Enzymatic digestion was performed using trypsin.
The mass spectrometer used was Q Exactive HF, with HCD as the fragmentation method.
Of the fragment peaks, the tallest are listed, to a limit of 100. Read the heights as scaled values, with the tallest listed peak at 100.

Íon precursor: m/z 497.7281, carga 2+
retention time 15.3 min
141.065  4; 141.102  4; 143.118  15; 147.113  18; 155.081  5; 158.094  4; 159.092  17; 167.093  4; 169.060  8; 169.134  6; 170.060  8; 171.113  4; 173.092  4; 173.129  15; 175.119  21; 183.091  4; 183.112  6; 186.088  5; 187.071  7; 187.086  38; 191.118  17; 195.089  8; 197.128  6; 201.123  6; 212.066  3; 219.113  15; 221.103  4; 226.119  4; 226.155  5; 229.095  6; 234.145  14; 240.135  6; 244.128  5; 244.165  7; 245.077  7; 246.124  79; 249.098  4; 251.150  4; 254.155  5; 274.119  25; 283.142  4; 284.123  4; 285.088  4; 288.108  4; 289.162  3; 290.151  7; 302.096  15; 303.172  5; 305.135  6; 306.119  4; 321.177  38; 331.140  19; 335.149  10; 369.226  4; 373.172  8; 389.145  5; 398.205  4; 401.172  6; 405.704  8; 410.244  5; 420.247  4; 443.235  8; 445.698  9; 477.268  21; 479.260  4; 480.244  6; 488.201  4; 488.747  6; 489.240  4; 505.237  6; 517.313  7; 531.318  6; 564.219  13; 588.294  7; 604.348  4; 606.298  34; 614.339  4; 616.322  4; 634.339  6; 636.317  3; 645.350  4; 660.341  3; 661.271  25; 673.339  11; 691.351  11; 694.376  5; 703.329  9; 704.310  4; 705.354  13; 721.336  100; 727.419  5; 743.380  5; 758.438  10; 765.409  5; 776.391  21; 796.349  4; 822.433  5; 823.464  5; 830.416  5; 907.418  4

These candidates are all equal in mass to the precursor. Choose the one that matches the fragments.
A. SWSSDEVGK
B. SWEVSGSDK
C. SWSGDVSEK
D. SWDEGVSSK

Final answer: D, SWDEGVSSK. Matched b and y fragment ions: 4 for A, 4 for B, 4 for C and 9 for D.

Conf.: 0.99
What each peak is:
  147.11 y1
  159.09 immonium W
  226.12 internal GVS-H2O
  234.15 y2
  244.13 internal GVS
  246.12 a2
  274.12 b2
  302.10 internal DEG
  321.18 y3
  373.17 internal EGVS
  389.15 b3
  420.25 y4
  445.70 y8-NH3^2
  477.27 y5
  588.29 y6-H2O
  703.33 y7-H2O
  704.31 y7-NH3
  721.34 y7
  907.42 y8